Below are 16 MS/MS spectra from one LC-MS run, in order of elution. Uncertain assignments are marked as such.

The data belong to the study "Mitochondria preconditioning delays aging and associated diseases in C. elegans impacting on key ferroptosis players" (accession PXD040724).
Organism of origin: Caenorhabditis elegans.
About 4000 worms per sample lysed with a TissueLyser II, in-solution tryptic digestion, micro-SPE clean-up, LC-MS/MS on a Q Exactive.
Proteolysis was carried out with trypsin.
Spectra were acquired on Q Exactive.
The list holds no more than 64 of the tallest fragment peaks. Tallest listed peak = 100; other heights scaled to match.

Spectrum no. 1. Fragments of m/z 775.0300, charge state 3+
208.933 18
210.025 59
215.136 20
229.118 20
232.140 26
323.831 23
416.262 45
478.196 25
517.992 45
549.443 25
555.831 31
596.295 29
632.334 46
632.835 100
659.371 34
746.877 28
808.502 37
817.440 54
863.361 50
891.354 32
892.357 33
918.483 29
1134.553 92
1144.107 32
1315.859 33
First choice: KYAQDPC(cam)PEVSETC(cam)QIALGR selected as M+1
Estimated probability: 85%
Lower-ranked matches: n/a
Explained peaks: 232.140 [y2], 416.262 [y4], 817.440 [y7], 918.483 [y8], 1134.553 [y10], 863.361 [b7], 478.196 [internal YAQD]

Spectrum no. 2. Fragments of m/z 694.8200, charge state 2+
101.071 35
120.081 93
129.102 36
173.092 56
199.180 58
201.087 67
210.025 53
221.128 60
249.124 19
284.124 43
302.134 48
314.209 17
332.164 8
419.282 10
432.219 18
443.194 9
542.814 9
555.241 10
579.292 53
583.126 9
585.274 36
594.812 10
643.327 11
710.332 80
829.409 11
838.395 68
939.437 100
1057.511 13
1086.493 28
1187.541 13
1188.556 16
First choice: AETFTQMFQER selected as M+1
Estimated probability: 99%
Lower-ranked matches: n/a
Explained peaks: 432.219 [y3], 579.292 [y4], 710.332 [y5], 838.395 [y6], 939.437 [y7], 1086.493 [y8], 1187.541 [y9], 201.087 [b2], 302.134 [b3], 585.274 [y9-H2O++], 284.124 [b3-H2O], 173.092 [a2], 221.128 [internal TF-CO], 249.124 [internal TF], 101.071 [immonium Q], 120.081 [immonium F]

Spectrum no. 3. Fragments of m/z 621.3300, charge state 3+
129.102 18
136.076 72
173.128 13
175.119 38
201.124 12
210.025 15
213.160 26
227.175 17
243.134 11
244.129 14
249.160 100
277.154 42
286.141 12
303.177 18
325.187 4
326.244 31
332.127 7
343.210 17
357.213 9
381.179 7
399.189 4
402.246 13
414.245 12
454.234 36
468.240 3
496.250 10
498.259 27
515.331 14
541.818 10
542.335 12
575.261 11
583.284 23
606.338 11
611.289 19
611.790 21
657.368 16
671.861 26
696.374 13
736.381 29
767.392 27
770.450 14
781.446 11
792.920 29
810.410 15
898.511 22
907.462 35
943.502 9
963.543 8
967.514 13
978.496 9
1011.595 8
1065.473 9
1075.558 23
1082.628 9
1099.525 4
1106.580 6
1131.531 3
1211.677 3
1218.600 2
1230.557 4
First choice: LYIEMEALQLDKAPAR selected as M+1
Estimated probability: 99%
Lower-ranked matches: n/a
Explained peaks: 175.119 [y1], 343.210 [y3], 414.245 [y4], 542.335 [y5], 657.368 [y6], 770.450 [y7], 898.511 [y8], 1011.595 [y9], 1082.628 [y10], 541.818 [y10++], 1211.677 [y11], 606.338 [y11++], 671.861 [y12++], 736.381 [y13++], 792.920 [y14++], 277.154 [b2], 249.160 [a2], 243.134 [internal IE], 244.129 [internal DK], 332.127 [internal MEA], 357.213 [internal LDK], 136.076 [immonium Y]

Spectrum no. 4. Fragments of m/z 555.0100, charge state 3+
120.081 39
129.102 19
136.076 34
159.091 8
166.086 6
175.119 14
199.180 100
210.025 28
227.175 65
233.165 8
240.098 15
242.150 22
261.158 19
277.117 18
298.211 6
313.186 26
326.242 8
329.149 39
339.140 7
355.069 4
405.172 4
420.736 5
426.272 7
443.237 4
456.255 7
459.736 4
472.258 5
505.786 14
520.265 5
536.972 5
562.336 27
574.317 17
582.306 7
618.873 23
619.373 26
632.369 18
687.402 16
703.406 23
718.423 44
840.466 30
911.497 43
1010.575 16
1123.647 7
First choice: LLAQLLVAHAAVSSIR selected as M+1
Estimated probability: 99%
Lower-ranked matches: n/a
Explained peaks: 175.119 [y1], 632.369 [y6], 703.406 [y7], 840.466 [y8], 420.736 [y8++], 911.497 [y9], 456.255 [y9++], 1010.575 [y10], 505.786 [y10++], 1123.647 [y11], 562.336 [y11++], 618.873 [y12++], 718.423 [y14++], 227.175 [b2], 298.211 [b3], 426.272 [b4], 199.180 [a2], 242.150 [internal QL], 313.186 [internal LAQ], 326.242 [internal LLV], 619.373 [y12++ isotope]

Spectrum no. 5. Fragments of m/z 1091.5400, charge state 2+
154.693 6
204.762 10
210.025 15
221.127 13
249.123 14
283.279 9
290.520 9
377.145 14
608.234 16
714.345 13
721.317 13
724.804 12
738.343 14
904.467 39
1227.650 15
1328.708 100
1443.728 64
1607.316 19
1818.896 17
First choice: TFFDNIDPVVEGVEKQESK selected as M+1
Estimated probability: 90%
Lower-ranked matches: n/a
Explained peaks: 904.467 [y8], 1328.708 [y12], 1443.728 [y13], 249.123 [b2], 738.343 [b6], 1818.896 [b16], 608.234 [b5-NH3], 721.317 [b6-NH3], 221.127 [a2], 377.145 [internal FDN]

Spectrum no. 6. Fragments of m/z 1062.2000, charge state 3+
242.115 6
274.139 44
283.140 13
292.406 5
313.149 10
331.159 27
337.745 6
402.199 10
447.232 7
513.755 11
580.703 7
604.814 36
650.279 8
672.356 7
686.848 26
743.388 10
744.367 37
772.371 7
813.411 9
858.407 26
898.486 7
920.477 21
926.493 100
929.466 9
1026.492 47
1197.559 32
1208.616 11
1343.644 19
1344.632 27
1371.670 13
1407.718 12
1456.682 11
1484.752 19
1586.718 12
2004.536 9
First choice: AEELRDVIPNAYILNQFGNPANPEAHYK selected as M+1
Estimated probability: 90%
Lower-ranked matches: n/a
Explained peaks: 447.232 [y3], 744.367 [y6], 858.407 [y7], 929.466 [y8], 1026.492 [y9], 513.755 [y9++], 1197.559 [y11], 1344.632 [y12], 1586.718 [y14], 813.411 [b7], 926.493 [b8], 1208.616 [b11], 604.814 [b11++], 1371.670 [b12], 1484.752 [b13], 920.477 [b16++], 283.140 [internal PNA]

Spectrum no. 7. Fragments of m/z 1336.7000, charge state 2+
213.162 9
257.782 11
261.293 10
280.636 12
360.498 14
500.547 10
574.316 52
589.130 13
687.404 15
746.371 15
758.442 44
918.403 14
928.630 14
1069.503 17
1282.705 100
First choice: LVLFSAC(cam)NQLDGAPAQEVAIGEAVAK selected as M+1
Estimated probability: 55%
Lower-ranked matches: n/a
Explained peaks: 574.316 [y6], 687.404 [y7], 758.442 [y8], 1282.705 [y13], 213.162 [b2]

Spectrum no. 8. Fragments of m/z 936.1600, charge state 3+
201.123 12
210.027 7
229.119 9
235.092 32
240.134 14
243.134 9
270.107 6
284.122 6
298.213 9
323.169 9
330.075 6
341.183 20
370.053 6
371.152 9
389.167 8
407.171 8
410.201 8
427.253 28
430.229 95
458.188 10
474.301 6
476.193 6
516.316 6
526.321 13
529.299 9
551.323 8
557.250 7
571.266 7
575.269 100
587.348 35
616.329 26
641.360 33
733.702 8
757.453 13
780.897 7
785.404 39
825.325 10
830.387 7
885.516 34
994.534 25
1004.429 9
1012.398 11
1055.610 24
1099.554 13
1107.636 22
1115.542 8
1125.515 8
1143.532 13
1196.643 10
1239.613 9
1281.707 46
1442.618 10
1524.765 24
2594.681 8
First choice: DLANPDRVLIGGESSPEGLQAVAELVR selected as M+1
Estimated probability: 90%
Lower-ranked matches: n/a
Explained peaks: 516.316 [y4], 587.348 [y5], 757.453 [y7], 885.516 [y8], 1055.610 [y10], 1281.707 [y12], 641.360 [y12++], 1196.643 [y23++], 229.119 [b2], 994.534 [b9], 1107.636 [b10], 1524.765 [b15], 201.123 [a2], 284.122 [internal PEG]

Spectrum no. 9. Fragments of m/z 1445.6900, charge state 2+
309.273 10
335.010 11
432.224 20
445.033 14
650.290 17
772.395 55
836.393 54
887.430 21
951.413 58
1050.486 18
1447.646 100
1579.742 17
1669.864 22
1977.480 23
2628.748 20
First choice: SVAYNTGFLTTGVDNWLVDGTM(ox)VQER selected as M+1
Estimated probability: 45%
Lower-ranked matches: SVAYN(deam)TGFLTTGVDNWLVDGTM(ox)VQER, 5%; SVAYNTGFLTTGVDN(deam)WLVDGTM(ox)VQER, 5%
Explained peaks (first sequence): 432.224 [y3], 836.393 [y7], 951.413 [y8], 1050.486 [y9], 772.395 [y7-CH4SO]

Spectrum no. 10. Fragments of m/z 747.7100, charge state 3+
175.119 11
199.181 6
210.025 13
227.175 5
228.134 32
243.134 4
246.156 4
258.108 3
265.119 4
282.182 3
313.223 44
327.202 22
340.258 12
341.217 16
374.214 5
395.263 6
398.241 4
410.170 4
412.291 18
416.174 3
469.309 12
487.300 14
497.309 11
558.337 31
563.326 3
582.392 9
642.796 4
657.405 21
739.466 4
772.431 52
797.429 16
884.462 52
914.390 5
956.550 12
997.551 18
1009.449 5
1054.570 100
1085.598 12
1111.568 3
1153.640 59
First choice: YTYATGEQIQEAIDVALQAR selected as M+1
Estimated probability: 98%
Lower-ranked matches: n/a
Explained peaks: 175.119 [y1], 246.156 [y2], 374.214 [y3], 487.300 [y4], 558.337 [y5], 657.405 [y6], 772.431 [y7], 956.550 [y9], 1085.598 [y10], 265.119 [b2], 914.390 [b8], 410.170 [b3-H2O]

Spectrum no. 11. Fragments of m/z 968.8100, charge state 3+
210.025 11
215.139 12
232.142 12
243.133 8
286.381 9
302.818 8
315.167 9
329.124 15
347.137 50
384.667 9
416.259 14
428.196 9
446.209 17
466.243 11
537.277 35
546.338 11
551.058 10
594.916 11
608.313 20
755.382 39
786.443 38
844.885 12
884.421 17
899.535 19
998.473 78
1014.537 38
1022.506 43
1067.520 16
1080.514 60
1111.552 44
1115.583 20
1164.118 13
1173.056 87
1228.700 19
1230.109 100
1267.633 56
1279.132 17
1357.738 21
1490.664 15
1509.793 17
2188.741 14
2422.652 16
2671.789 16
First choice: MSQVLWDGGEDAEKELTDIQEIALGR selected as M+1
Estimated probability: 90%
Lower-ranked matches: n/a
Explained peaks: 232.142 [y2], 416.259 [y4], 786.443 [y7], 899.535 [y8], 1228.700 [y11], 1357.738 [y12], 1022.506 [y19++], 1173.056 [y21++], 1279.132 [y23++], 347.137 [b3], 446.209 [b4], 329.124 [b3-H2O], 428.196 [b4-H2O], 315.167 [internal SQV]

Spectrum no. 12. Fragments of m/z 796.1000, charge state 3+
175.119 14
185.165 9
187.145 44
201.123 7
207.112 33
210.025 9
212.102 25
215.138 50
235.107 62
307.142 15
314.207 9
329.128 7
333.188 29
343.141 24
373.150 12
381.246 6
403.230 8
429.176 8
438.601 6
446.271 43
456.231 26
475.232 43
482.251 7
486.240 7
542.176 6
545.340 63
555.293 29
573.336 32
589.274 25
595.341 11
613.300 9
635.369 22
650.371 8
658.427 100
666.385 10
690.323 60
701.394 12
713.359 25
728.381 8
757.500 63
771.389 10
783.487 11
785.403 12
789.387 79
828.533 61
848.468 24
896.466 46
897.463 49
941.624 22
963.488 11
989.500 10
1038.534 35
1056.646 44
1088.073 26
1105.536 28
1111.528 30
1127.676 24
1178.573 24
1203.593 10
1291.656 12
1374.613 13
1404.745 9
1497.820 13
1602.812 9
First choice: SFVPNMIVGANQADLAVLVISAR selected as M+1
Estimated probability: 60%
Lower-ranked matches: SFVPNMIVGAN(deam)QADLAVLVISAR, 30%; SFVPNMIVGANQ(deam)ADLAVLVISAR, 5%
Explained peaks (first sequence): 175.119 [y1], 333.188 [y3], 446.271 [y4], 545.340 [y5], 658.427 [y6], 757.500 [y7], 828.533 [y8], 941.624 [y9], 1056.646 [y10], 1127.676 [y11], 1497.820 [y15], 235.107 [b2], 789.387 [b7], 771.389 [b7-H2O], 207.112 [a2], 201.123 [internal IS], 212.102 [internal PN], 343.141 [internal PNM], 429.176 [internal NQAD], 456.231 [internal PNMI], 555.293 [internal PNMIV]

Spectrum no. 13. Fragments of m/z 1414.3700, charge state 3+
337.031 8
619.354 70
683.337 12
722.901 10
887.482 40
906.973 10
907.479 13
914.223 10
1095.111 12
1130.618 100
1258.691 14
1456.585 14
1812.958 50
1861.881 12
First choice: DSTFDKTNSEETTPIAVTWGVFPGSEIAQPTVVDPLSFR selected as M+2
Estimated probability: 60%
Lower-ranked matches: n/a
Explained peaks: 619.354 [y5], 1130.618 [y10], 1258.691 [y11], 1812.958 [y17], 906.973 [y17++], 1456.585 [b13], 907.479 [y17++ isotope]

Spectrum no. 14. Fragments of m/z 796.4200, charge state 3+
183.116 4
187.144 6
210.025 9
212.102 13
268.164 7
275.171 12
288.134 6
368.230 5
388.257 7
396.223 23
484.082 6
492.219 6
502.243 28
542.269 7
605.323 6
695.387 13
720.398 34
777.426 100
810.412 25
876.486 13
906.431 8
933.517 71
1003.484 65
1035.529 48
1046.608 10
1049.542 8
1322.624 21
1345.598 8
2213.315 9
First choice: GPLQWLDPGAFGTLGVGGGFALGAK selected as M+1
Estimated probability: 99%
Lower-ranked matches: n/a
Explained peaks: 275.171 [y3], 388.257 [y4], 720.398 [y8], 777.426 [y9], 876.486 [y10], 933.517 [y11], 1046.608 [y12], 268.164 [b3], 396.223 [b4], 695.387 [b6], 810.412 [b7], 1035.529 [b10], 368.230 [a4]

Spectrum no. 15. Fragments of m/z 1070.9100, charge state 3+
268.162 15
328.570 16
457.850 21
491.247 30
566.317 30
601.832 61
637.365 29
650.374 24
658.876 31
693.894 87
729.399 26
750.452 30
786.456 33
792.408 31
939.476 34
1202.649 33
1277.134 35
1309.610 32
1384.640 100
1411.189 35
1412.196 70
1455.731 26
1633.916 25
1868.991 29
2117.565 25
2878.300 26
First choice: ILIHGGAGGVGQAAIAIALAAGC(cam)EVFTTVGSAEK selected as M+1
Estimated probability: 60%
Lower-ranked matches: n/a
Explained peaks: 491.247 [y5], 792.408 [y8], 939.476 [y9], 1384.640 [y13], 566.317 [b13++], 1202.649 [b14], 601.832 [b14++], 693.894 [b16++], 1309.610 [y12-H2O]

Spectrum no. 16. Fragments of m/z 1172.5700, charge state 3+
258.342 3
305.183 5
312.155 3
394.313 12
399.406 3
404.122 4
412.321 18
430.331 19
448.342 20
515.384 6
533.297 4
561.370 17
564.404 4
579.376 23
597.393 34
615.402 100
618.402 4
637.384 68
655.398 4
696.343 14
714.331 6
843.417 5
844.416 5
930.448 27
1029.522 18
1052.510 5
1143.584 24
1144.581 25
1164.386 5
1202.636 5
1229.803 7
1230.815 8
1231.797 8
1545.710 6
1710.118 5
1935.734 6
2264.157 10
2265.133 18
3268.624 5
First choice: ETPVDATPQIINLYDDAIC(cam)ENLVSFYDLSAK selected as M+1
Estimated probability: 75%
Lower-ranked matches: ETPVDATPQIIN(deam)LYDDAIC(cam)ENLVSFYDLSAK, 15%
Explained peaks (first sequence): 305.183 [y3], 533.297 [y5], 696.343 [y6], 843.417 [y7], 930.448 [y8], 1029.522 [y9], 1545.710 [y13], 714.331 [b7], 1052.510 [b10], 844.416 [y7 isotope]